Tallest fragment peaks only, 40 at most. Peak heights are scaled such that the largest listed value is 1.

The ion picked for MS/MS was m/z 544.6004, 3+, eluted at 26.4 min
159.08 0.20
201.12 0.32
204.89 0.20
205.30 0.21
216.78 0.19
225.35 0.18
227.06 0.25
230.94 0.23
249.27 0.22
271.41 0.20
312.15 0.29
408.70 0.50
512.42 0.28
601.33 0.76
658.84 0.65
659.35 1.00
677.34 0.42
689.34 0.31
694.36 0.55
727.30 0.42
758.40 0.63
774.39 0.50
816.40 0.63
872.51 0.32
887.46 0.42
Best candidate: EDADSARLPADTSGVK, probability 90%
Formula: C66H110N20O28; Mass error: -0.3 ppm; Share of listed intensity explained: 48%; Bond coverage: 5 of 15; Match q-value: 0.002; Organism: Arabidopsis thaliana; Observed mass: 1630.779 Da
Fragment assignments: {"SA internal": 159.08, "b2-18": 227.06, "y12(2+)": 601.33, "y13(2+)": 658.84, "y7-18": 659.35, "y7": 677.34, "y14(2+)": 694.36, "b7-18": 727.30, "y8": 774.39}

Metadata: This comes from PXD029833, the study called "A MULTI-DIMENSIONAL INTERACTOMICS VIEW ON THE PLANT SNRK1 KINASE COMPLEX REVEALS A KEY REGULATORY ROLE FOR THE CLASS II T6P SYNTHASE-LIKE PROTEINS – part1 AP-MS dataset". organism=Arabidopsis thaliana. Protein digestion was performed with trypsin.